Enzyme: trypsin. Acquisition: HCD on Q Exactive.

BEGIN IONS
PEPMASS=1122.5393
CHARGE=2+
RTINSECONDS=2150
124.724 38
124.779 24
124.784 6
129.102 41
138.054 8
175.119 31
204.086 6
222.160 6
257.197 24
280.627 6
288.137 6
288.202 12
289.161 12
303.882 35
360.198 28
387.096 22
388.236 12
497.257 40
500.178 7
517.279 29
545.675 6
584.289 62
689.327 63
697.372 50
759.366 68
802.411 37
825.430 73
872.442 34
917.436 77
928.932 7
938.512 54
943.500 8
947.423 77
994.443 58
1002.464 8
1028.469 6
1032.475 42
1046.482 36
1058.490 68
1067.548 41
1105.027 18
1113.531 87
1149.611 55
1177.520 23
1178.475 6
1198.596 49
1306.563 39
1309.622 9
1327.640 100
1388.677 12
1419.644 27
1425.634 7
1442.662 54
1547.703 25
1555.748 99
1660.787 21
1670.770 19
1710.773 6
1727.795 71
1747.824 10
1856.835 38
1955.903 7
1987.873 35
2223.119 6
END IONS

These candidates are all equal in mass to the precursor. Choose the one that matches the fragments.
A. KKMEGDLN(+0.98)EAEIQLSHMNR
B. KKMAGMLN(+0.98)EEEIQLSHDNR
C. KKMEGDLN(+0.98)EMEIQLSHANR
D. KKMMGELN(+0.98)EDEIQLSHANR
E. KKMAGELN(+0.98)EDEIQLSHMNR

C: KKMEGDLN(+0.98)EMEIQLSHANR. Matches among the b and y ions: 21 for A, 10 for B, 34 for C, 23 for D and 10 for E.

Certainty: high, 99%
Annotation:
175.119 y(1)
257.197 b(2)
289.161 y(2)
360.198 y(3)
388.236 b(3)
497.257 y(4)
517.279 b(4)
584.289 y(5)
689.327 b(6)
697.372 y(6)
802.411 b(7)
825.430 y(7)
917.436 b(8)
928.932 y(16)++
938.512 y(8)
994.443 y(17)++
1028.469 b(9)-H2O
1046.482 b(9)
1058.490 y(18)++
1067.548 y(9)
1113.531 precursor-H2O++
1177.520 b(10)
1198.596 y(10)
1306.563 b(11)
1309.622 y(11)-H2O
1327.640 y(11)
1419.644 b(12)
1425.634 y(12)-NH3
1442.662 y(12)
1547.703 b(13)
1555.748 y(13)
1660.787 b(14)
1670.770 y(14)
1710.773 y(15)-NH3
1727.795 y(15)
1747.824 b(15)
1856.835 y(16)
1955.903 b(17)
1987.873 y(17)